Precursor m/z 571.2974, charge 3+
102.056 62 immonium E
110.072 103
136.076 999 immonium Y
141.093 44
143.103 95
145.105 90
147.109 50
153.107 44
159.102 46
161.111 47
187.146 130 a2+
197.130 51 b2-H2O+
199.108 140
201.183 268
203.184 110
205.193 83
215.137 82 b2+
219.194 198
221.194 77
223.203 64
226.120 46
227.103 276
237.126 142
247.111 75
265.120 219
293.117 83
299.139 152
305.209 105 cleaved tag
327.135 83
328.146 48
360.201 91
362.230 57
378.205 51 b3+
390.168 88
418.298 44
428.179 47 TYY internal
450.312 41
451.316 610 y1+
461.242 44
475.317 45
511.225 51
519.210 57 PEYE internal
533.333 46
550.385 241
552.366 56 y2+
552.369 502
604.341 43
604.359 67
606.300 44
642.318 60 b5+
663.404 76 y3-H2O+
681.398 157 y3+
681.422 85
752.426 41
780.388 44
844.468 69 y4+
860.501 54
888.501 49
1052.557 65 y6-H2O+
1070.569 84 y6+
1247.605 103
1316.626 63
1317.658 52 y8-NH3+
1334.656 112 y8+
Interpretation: LTYYTPEYETK[iTRAQ8plex], very high
Modified residues: an iTRAQ 8-plex tag on K11 | Bond coverage: 7 of 10 | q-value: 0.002 | Precursor neutral mass: 1710.870 Da | Residues the ladder does not order: L1-T2, Y4-T5, P6-E7

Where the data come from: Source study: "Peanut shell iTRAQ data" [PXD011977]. The sample is from Arachis hypogaea. The sample: run type: fraction series; material: shell; extract: high-pH reversed-phase peptide fraction; itraq channels: mixed treatment conditions. Proteolysis: trypsin. Spectra from TripleTOF 5600.